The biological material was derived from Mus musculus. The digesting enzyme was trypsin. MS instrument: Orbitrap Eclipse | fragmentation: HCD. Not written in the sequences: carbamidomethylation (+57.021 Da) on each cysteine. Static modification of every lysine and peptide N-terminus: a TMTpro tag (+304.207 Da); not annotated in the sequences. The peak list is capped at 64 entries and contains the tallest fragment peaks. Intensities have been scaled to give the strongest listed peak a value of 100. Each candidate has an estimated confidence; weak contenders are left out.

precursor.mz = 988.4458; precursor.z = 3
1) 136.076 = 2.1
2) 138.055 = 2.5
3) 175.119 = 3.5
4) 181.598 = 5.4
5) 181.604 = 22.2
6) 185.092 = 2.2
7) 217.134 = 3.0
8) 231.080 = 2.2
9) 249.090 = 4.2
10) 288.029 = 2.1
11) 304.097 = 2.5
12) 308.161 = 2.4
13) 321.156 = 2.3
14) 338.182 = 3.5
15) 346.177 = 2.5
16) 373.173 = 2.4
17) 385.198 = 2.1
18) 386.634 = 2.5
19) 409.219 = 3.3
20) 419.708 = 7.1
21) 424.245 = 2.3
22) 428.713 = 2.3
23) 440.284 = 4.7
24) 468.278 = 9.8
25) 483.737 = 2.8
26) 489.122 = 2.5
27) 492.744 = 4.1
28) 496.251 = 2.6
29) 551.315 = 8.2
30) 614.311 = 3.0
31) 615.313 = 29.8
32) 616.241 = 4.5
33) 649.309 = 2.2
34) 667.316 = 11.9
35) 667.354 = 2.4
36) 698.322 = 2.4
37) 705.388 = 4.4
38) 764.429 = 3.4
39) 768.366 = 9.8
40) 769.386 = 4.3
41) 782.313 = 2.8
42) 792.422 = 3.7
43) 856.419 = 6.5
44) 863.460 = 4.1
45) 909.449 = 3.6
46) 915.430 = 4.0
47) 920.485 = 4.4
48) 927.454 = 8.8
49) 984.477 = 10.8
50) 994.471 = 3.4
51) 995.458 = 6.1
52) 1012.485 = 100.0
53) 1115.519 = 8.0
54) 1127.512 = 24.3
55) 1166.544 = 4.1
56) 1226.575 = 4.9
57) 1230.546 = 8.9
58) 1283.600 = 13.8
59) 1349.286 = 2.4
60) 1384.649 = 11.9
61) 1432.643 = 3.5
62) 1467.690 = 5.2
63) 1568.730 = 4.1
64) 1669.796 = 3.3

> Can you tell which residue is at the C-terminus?
R, that is, arginine.

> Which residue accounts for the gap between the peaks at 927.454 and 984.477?
A gap of 57.023 fits glycine (G), residue mass 57.021.

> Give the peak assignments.
immonium Y at 136.08, y1 at 175.12, internal TM(ox)-H2O at 231.08, internal TM(ox) at 249.09, internal GMD at 304.10, y2-NH3 at 321.16, y2 at 338.18, internal PFT at 346.18, internal TGVD at 373.17, y3 at 409.22, a1 at 440.28, b1 at 468.28, y4 at 496.25, b2-CH4SO at 551.32, b2 at 615.31, y6-H2O at 649.31, y6 at 667.32, b4-CH4SO at 705.39, y7 at 768.37, b4 at 769.39, b5-CH4SO at 792.42, b5 at 856.42, b6-CH4SO at 863.46, b6-H2O at 909.45, y8 at 915.43, b7-CH4SO at 920.49, b6 at 927.45, b7 at 984.48, y9-H2O at 994.47, y9-NH3 at 995.46, y9 at 1012.49, b8 at 1115.52, y10 at 1127.51, b9-CH4SO at 1166.54, y11 at 1226.58, b9 at 1230.55, y12 at 1283.60, y13 at 1384.65, b11 at 1432.64, y14-CH4SO at 1467.69, y15-CH4SO at 1568.73

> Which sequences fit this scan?
YM(ox)PGSAGMDTTM(ox)TGVDPFTGNSAYR
Assignment confidence: 99%

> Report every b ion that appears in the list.
b1, b2, b4, b5, b6, b7, b8, b9 and b11.

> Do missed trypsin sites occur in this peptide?
None present.

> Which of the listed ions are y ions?
y1, y2, y3, y4, y6, y7, y8, y9, y10, y11, y12 and y13.